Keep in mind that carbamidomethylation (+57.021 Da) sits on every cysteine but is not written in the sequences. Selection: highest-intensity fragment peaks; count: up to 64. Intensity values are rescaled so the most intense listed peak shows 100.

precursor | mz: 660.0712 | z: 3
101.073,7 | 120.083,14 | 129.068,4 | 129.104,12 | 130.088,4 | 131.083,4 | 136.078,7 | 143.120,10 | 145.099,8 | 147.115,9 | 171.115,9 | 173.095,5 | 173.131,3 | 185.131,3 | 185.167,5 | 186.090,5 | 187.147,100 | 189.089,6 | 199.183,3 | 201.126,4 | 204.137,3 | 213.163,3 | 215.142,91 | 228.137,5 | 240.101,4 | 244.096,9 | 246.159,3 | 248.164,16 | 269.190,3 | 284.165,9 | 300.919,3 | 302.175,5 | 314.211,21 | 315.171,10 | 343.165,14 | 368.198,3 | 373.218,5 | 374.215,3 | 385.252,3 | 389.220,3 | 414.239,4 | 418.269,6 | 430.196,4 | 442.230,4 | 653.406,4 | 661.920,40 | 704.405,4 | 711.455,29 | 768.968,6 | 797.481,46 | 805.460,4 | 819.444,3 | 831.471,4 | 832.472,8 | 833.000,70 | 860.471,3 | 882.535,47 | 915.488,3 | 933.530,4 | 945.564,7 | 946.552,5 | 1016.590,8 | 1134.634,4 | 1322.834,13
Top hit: TLVAGDVPATGRPVLLGITK [90%]
Backbone bonds with an ion: 9 of 19
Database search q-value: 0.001
Protein's organism: Carnobacterium maltaromaticum
Precursor neutral mass: 1977.192 Da
Order not fixed by the main ion series: T1-L2, P8-L16, G17-I18
Explained peaks:
101.073,7 int AG-28 | 120.083,14 n/a | 129.068,4 int AG | 129.104,12 y_1-18 | 130.088,4 y_1-17 | 131.083,4 n/a | 136.078,7 n/a | 143.120,10 int VA-28 | 145.099,8 int AT-28 | 147.115,9 y_1 | 171.115,9 int VA | 173.095,5 int AT | 173.131,3 n/a | 185.131,3 n/a | 185.167,5 int LV-28 | 186.090,5 n/a | 187.147,100 a_2 | 189.089,6 n/a | 199.183,3 n/a | 201.126,4 y_4-17^2 | 204.137,3 n/a | 213.163,3 int LV | 215.142,91 b_2 | 228.137,5 int VAG | 240.101,4 n/a | 244.096,9 int AGD | 246.159,3 n/a | 248.164,16 y_2 | 269.190,3 n/a | 284.165,9 n/a | 300.919,3 n/a | 302.175,5 n/a | 314.211,21 b_3 | 315.171,10 n/a | 343.165,14 int VAGD | 368.198,3 n/a | 373.218,5 n/a | 374.215,3 n/a | 385.252,3 b_4 | 389.220,3 n/a | 414.239,4 n/a | 418.269,6 y_4 | 430.196,4 n/a | 442.230,4 n/a | 653.406,4 y_13-17^2 | 661.920,40 y_13^2 | 704.405,4 n/a | 711.455,29 y_14^2 | 768.968,6 y_15^2 | 797.481,46 y_16^2 | 805.460,4 n/a | 819.444,3 n/a | 831.471,4 n/a | 832.472,8 n/a | 833.000,70 y_17^2 | 860.471,3 n/a | 882.535,47 y_18^2 | 915.488,3 n/a | 933.530,4 n/a | 945.564,7 n/a | 946.552,5 n/a | 1016.590,8 n/a | 1134.634,4 n/a | 1322.834,13 y_13

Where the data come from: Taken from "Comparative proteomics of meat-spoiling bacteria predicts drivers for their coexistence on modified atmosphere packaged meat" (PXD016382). Digestion of the proteins employed trypsin. Acquisition: HCD on Q Exactive HF-X.